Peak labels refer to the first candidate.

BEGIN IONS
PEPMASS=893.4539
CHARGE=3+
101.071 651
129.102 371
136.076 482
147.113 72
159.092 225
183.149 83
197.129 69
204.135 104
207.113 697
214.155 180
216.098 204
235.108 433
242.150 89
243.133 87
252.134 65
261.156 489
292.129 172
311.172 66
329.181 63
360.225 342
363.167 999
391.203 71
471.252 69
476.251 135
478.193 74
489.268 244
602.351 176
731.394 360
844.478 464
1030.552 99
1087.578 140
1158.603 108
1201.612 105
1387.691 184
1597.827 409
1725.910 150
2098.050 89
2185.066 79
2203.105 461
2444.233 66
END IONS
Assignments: y1 at 147.11, y2 at 204.14, y3 at 261.16, y4 at 360.23, y5 at 489.27, y6 at 602.35, y7 at 731.39, y8 at 844.48, y9 at 1030.55, y10 at 1087.58, y11 at 1201.61, y13 at 1387.69, y15 at 1597.83, y16 at 1725.91, y20 at 2203.11, y21^2 at 1158.60, y22 at 2444.23, b2 at 235.11, b3 at 363.17, b4 at 476.25, y1-H2O at 129.10, y5-H2O at 471.25, y19-H2O at 2098.05, a2 at 207.11, internal QI-CO at 214.16, internal SQ at 216.10, internal QI at 242.15, internal IE at 243.13, internal YQ at 292.13, internal QIS-H2O at 311.17, internal QIS at 329.18, internal SQFD at 478.19, immonium Q at 101.07, immonium Y at 136.08, immonium W at 159.09
Potential peptides:
1. AYQISQFDKPIGENGWIEIEVGGK 0.99
Mods: none; Chemical formula: C122H184N30O38; Calculated monoisotopic mass: 2677.3388 Da; Precursor error: +0.4 ppm; Intensity explained: 96%; Backbone bonds with an ion: 17 of 23; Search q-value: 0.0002; Species: Bacillus subtilis; Precursor neutral mass: 2677.340 Da; Order taken from the database: A1-Y2, S5-D8, P10-I11, G12-E13

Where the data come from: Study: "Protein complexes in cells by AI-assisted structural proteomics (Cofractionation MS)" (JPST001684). The sample was prepared from Bacillus subtilis subsp. subtilis str. 168. Experimental condition: strain: 168. Enzymatic digestion was performed using trypsin. The instrument used was Q Exactive.